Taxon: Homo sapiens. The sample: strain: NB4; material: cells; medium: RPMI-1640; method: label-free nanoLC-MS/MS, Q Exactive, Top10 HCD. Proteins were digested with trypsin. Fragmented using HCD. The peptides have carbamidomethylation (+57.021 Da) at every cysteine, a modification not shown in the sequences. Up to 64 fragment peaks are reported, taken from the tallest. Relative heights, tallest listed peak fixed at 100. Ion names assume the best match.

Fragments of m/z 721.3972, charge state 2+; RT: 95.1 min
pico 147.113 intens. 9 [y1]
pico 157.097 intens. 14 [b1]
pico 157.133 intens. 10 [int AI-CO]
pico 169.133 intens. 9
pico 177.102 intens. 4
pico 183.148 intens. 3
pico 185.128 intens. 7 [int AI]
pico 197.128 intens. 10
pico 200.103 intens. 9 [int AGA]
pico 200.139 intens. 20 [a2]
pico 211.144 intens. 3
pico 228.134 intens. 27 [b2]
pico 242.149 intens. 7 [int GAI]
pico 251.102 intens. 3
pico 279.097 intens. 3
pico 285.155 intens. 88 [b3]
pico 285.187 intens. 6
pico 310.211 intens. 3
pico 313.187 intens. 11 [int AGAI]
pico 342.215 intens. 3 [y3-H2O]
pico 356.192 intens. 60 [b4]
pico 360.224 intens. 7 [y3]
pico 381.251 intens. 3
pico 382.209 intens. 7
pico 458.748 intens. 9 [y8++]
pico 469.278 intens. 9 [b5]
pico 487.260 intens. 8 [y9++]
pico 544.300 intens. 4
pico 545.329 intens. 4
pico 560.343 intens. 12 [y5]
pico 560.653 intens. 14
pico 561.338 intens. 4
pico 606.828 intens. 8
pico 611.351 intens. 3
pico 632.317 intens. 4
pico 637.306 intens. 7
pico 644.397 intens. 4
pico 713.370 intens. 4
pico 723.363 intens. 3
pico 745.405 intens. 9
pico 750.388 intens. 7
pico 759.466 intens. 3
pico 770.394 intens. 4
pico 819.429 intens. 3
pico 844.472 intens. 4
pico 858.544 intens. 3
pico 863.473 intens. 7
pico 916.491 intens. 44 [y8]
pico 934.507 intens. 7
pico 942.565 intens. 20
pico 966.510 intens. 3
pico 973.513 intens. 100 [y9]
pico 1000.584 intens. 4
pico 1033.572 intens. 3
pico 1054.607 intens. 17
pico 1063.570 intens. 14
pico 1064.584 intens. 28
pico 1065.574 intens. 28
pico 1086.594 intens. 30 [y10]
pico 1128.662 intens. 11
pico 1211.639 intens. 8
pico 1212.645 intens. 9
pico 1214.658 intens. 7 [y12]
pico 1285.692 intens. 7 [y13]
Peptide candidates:
1. [+43.0058]-IAGAIGPCVSLNVK (0.99)
Monoisotopic mass: 1440.7759 Da | Precursor error: +2.7 ppm | From protein: Protein transport protein Sec23B (SEC23B, Q15437) | Location: 418-431 | Observed mass: 1440.780 Da | Residues the ladder does not order: P7-V9, S10-L11, N12-V13